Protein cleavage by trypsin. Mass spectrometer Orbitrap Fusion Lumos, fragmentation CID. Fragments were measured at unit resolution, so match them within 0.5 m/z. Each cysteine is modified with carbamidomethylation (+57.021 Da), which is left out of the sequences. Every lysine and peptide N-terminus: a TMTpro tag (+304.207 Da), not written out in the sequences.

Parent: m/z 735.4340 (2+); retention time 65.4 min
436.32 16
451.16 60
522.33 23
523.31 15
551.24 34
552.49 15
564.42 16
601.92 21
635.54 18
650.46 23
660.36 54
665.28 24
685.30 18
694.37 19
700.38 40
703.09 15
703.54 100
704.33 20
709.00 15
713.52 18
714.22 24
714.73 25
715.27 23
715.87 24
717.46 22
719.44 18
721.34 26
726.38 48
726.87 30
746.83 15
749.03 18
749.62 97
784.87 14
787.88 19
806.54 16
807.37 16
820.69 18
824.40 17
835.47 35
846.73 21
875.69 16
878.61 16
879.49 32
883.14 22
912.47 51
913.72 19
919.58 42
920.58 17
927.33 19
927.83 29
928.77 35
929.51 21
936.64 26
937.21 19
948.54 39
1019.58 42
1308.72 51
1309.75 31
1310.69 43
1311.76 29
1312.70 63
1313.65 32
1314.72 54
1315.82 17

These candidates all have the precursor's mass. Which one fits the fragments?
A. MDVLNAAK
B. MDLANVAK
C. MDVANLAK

C. Totals of matched b and y ions: 9 for A, 8 for B and 13 for C.

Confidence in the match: secure
Peak identities: 522.33: y2; 635.54: y3; 749.62: y4; 919.58: y6; 436.32: b1; 551.24: b2; 650.46: b3; 721.34: b4; 835.47: b5; 948.54: b6; 1019.58: b7; 726.38: p-H2O++; 920.58: y6 M+1